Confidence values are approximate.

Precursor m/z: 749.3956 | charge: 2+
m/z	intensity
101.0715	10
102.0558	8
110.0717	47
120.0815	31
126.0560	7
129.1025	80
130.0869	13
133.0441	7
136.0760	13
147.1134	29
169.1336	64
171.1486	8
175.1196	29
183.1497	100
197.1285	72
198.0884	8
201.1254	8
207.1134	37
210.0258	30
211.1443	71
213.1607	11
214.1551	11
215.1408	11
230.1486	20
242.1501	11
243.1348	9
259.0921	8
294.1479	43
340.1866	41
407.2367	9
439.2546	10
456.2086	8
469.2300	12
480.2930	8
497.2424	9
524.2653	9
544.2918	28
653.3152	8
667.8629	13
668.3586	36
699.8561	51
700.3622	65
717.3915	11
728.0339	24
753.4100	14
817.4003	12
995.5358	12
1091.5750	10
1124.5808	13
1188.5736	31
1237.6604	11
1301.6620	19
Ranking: {"VPLEELC(+57.02)LHIM(+15.99)K": "99%"}
Modifications: carbamidomethylation on C7 and oxidation on M11; Chemical formula: C66H112N16O19S2; Theoretical neutral mass: 1496.7731 Da; Error: +2.4 ppm; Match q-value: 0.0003; From protein: ATP-dependent RNA helicase DHX29 (DHX29, Q7Z478); Position in protein: 1013-1024; Species: Homo sapiens; Precursor neutral mass: 1496.777 Da; Stretches of unproven order: E5-L6, C7-L8
Annotated peaks: Imm-E = 102.0558; Imm-H = 110.0717; y(1)-H2O = 129.1025; y(1)-NH3 = 130.0869; Imm-C(cam) = 133.0441; y(1) = 147.1134; a(2) = 169.1336; b(2) = 197.1285; y(2)-CH4SO = 230.1486; y(2) = 294.1479; int PLE = 340.1866; y(3) = 407.2367; b(4) = 439.2546; int PLEE = 469.2300; y(4)-CH4SO = 480.2930; int LC(+57.02)LH = 524.2653; y(4) = 544.2918; y(11)-CH4SO++ = 667.8629; y(11)++ = 699.8561; y(11)++ 13C = 700.3622; p-CH4SO++ = 717.3915; y(6)-CH4SO = 753.4100; y(6) = 817.4003; y(8)-CH4SO = 995.5358; y(9)-CH4SO = 1124.5808; y(9) = 1188.5736; y(10)-CH4SO = 1237.6604; y(10) = 1301.6620

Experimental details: Origin (species): Homo sapiens. Sample details: strain: 5-8F nasopharyngeal carcinoma cell line; material: cell lysate; health: nasopharyngeal carcinoma; extract: anti-EphA2 co-immunoprecipitate, SDS-PAGE in-gel tryptic digest. For digestion, trypsin was used. The instrument in this experiment was Q Exactive; ions were fragmented by HCD.